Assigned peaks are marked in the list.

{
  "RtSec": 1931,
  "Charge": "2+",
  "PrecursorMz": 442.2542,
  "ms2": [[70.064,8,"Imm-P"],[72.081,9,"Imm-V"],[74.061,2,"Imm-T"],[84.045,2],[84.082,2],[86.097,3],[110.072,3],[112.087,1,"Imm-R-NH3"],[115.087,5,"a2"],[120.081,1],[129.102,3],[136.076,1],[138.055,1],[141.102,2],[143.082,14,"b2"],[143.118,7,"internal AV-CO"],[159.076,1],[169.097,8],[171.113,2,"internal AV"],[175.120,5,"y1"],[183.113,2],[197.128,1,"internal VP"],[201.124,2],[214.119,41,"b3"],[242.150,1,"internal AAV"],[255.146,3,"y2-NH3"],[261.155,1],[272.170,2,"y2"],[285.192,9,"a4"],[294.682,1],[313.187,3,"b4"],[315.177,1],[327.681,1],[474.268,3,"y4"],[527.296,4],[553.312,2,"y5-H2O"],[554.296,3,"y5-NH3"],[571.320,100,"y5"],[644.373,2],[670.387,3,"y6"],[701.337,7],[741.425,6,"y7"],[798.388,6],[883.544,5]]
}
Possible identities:
* AAAVPTTPR | 0.99
PTMs: none
Formula: C38H66N12O12
Calculated mass: 882.4923 Da
Mass error: +1.7 ppm
Explained intensity: 80%
Bonds covered: 6 of 8
From protein: Msx2-interacting protein (SPEN, Q96T58)
Protein positions: 1941-1949
Neutral mass: 882.494 Da
Residues whose order the peaks leave open: none

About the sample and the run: Species of origin: Homo sapiens. Sample details: extract: MHC class I immunoprecipitated peptides. Take into account that no protease digestion was applied to these peptides. Instrument used: orbitrap.